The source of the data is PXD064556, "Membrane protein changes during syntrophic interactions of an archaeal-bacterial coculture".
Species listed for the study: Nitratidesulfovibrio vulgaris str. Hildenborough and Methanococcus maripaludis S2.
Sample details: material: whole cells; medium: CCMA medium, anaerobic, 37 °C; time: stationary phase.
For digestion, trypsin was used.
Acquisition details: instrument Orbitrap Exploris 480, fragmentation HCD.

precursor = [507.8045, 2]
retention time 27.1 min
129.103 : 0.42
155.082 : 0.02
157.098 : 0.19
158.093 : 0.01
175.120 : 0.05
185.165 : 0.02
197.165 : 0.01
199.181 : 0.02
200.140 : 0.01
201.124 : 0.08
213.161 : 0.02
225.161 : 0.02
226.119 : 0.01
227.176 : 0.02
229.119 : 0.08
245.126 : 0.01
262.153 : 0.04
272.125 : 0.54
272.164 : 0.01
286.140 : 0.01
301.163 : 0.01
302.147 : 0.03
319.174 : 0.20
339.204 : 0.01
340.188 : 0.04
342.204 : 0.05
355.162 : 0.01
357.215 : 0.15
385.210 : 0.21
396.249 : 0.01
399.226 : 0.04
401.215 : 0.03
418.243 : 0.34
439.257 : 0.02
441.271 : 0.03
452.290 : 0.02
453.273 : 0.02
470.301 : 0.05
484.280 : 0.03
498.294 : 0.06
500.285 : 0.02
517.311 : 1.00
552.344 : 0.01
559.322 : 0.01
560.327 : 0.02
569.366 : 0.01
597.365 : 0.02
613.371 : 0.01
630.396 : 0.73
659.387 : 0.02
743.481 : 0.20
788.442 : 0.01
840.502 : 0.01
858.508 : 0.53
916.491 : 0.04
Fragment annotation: 175.120 (y1) | 262.153 (y2) | 319.174 (y3) | 418.243 (y4) | 517.311 (y5) | 630.396 (y6) | 743.481 (y7) | 858.508 (y8) | 157.098 (b2) | 272.125 (b3) | 385.210 (b4) | 498.294 (b5) | 597.365 (b6) | 158.093 (y1-NH3) | 245.126 (y2-NH3) | 301.163 (y3-H2O) | 302.147 (y3-NH3) | 401.215 (y4-NH3) | 500.285 (y5-NH3) | 613.371 (y6-NH3) | 840.502 (y8-H2O) | 129.103 (a2) | 357.215 (a4) | 470.301 (a5) | 569.366 (a6) | 185.165 (int(IV-CO)) | 199.181 (int(LI-CO)) | 201.124 (int(DL-CO)) | 213.161 (int(IV)) | 227.176 (int(LI)) | 229.119 (int(DL)) | 342.204 (int(DLI)) | 441.271 (int(VDLI))
Candidate peptides:
1. GVDLIVVGSR: 0.99
Mods: none
Elemental formula: C44H79N13O14
Precursor mass error: +7.4 ppm
Share of listed intensity explained: 92%
Bonds covered: 8 of 9
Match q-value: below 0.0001
Observed mass: 1013.594 Da
Order not shown by the fragments: G1-V2